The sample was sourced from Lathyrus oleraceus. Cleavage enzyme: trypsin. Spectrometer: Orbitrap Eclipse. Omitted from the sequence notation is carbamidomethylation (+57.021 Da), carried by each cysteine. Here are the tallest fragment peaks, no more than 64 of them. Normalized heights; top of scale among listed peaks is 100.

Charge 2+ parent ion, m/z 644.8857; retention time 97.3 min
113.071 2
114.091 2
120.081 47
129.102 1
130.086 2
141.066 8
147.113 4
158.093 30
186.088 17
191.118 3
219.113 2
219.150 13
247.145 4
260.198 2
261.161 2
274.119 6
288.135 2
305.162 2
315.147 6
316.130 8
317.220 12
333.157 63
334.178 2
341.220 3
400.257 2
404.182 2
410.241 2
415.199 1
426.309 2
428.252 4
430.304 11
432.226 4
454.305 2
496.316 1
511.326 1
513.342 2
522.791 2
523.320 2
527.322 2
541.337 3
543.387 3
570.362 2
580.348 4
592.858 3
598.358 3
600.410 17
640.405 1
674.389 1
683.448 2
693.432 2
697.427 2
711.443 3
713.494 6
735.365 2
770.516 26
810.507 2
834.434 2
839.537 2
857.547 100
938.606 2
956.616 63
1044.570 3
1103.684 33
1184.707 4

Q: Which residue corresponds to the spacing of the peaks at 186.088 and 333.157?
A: The residue mass of phenylalanine (F) is 147.068, which matches the gap of 147.069.

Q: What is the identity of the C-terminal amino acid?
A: Lysine (K).

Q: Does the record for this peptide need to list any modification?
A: Modifications to report: none.

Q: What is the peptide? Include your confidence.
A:
* NAFVSGLGLLGIK (high)

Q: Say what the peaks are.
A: imm. F 120.08, y1-H2O 129.10, y1-NH3 130.09, y1 147.11, a2 158.09, b2 186.09, internal AF-CO 191.12, internal AF 219.11, internal FV-CO 219.15, internal FV 247.15, y2 260.20, a3 305.16, b3-H2O 315.15, b3-NH3 316.13, y3 317.22, b3 333.16, internal FVS 334.18, internal GLGL 341.22, b4-NH3 415.20, y4 430.30, b4 432.23, y5 543.39, y6 600.41, y7 713.49, y8 770.52, y9-H2O 839.54, y9 857.55, y10-H2O 938.61, y10 956.62, y11 1103.68